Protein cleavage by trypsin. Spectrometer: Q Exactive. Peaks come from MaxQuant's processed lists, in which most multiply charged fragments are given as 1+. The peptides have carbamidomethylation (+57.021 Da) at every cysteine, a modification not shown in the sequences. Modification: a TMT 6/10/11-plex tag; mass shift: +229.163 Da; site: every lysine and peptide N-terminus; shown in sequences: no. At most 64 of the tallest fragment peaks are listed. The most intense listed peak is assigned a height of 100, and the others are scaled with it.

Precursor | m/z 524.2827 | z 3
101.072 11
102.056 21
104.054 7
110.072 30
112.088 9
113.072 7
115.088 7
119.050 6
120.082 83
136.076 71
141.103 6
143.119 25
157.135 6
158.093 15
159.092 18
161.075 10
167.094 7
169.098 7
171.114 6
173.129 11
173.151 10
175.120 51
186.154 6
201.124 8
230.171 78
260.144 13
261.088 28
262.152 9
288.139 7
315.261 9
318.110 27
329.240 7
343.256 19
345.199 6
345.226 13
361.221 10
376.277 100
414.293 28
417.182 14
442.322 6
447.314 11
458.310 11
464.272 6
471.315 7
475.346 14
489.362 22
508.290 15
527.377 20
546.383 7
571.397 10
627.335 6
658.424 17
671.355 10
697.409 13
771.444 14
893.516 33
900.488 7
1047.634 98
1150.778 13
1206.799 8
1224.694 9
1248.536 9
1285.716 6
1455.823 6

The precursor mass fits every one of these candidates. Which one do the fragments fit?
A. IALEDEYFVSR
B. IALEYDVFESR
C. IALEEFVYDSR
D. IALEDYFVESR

A

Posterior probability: 99%
Fragment assignments:
m/z 102.056: immonium E
m/z 112.088: immonium R-NH3
m/z 120.082: immonium F
m/z 136.076: immonium Y
m/z 158.093: y1-NH3
m/z 175.120: y1
m/z 230.171: whole tag
m/z 262.152: y2
m/z 315.261: a1
m/z 343.256: b1
m/z 361.221: y3
m/z 414.293: b2
m/z 508.290: y4
m/z 527.377: b3
m/z 671.355: y5
m/z 771.444: b5
m/z 900.488: b6